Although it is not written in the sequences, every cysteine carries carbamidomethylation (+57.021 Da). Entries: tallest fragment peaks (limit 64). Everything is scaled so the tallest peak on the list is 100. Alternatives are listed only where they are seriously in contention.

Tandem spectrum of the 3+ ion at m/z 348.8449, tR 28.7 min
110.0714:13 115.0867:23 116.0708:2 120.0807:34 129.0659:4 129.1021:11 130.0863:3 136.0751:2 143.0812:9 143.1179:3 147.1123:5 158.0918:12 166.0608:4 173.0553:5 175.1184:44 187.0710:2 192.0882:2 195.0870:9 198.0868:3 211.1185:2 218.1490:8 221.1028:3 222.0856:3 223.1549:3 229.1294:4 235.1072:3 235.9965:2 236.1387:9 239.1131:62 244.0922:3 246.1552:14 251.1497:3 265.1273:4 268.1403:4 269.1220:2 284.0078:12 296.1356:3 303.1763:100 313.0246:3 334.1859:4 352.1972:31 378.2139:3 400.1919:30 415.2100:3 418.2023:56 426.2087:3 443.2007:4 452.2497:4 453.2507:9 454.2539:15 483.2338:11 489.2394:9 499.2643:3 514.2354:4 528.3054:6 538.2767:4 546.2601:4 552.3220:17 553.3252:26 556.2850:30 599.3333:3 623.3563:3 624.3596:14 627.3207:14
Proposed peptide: THIFGADGAR (0.99)
Elemental formula: C45H69N15O14
Cleavages seen: 8 of 9
Source protein: Iron-sulfur cluster transfer protein NUBPL (NUBPL, Q8TB37)
Protein positions: 251-260
Observed mass: 1043.513 Da
Order not fixed by the main ion series: T1-H2
Peak annotations:
110.0714 13 H immonium
115.0867 23 unknown
116.0708 2 unknown
120.0807 34 F immonium
129.0659 4 internal-GA
129.1021 11 unknown
130.0863 3 unknown
136.0751 2 unknown
143.0812 9 unknown
143.1179 3 unknown
147.1123 5 unknown
158.0918 12 y1-NH3
166.0608 4 unknown
173.0553 5 internal-DG
175.1184 44 y1
187.0710 2 internal-AD
192.0882 2 unknown
195.0870 9 unknown
198.0868 3 unknown
211.1185 2 a2
218.1490 8 unknown
221.1028 3 b2-H2O
222.0856 3 unknown
223.1549 3 internal-HI-CO
229.1294 4 y2-NH3
235.1072 3 unknown
235.9965 2 unknown
236.1387 9 unknown
239.1131 62 b2
244.0922 3 internal-GAD
246.1552 14 y2
251.1497 3 internal-HI
265.1273 4 unknown
268.1403 4 unknown
269.1220 2 unknown
284.0078 12 unknown
296.1356 3 unknown
303.1763 100 y3
313.0246 3 unknown
334.1859 4 b3-H2O
352.1972 31 b3
378.2139 3 unknown
400.1919 30 b8²⁺
415.2100 3 unknown
418.2023 56 y4
426.2087 3 unknown
443.2007 4 unknown
452.2497 4 unknown
453.2507 9 unknown
454.2539 15 unknown
483.2338 11 unknown
489.2394 9 y5
499.2643 3 b4
514.2354 4 unknown
528.3054 6 unknown
538.2767 4 b5-H2O
546.2601 4 y6
552.3220 17 unknown
553.3252 26 unknown
556.2850 30 b5
599.3333 3 unknown
623.3563 3 unknown
624.3596 14 unknown
627.3207 14 b6

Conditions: The sample was taken from Homo sapiens. The proteins underwent trypsin digestion. Frag. method: HCD.